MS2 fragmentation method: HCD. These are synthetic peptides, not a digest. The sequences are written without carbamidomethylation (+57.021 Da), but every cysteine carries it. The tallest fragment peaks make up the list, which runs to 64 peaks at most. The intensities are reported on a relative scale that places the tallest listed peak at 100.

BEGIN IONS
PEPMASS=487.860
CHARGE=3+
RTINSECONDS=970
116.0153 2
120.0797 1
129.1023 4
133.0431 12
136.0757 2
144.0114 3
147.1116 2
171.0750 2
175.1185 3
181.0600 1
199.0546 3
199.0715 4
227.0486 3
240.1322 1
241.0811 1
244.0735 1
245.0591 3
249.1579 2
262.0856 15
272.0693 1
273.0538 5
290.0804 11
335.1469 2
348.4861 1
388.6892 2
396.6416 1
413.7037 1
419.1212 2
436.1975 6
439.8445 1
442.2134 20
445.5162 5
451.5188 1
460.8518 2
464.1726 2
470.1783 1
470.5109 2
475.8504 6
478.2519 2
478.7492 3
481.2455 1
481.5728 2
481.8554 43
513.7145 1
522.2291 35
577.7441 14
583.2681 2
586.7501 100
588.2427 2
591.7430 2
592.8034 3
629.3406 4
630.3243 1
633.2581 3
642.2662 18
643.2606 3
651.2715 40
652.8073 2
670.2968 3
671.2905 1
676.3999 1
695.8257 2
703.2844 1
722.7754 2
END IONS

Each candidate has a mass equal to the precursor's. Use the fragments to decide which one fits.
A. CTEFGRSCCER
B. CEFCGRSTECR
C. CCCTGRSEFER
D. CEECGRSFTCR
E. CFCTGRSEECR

Choose D, CEECGRSFTCR. Matched b and y ions: 3 for A, 5 for B, 2 for C, 13 for D and 4 for E.

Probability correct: 99%
Labelled peaks: y9²⁺ 586.7501; precursor-H2O³⁺ 481.8554; y10²⁺ 651.2715; y8²⁺ 522.2291; y7²⁺ 442.2134; y10-H2O²⁺ 642.2662; a2 262.0856; y9-H2O²⁺ 577.7441; a1 133.0431; b2 290.0804; y3 436.1975; y1 175.1185; y5 670.2968; b3 419.1212; y4 583.2681; y2 335.1469; y6²⁺ 413.7037; F immonium 120.0797; b2-H2O 272.0693; y8-NH3²⁺ 513.7145; b6²⁺ 396.6416; y8³⁺ 348.4861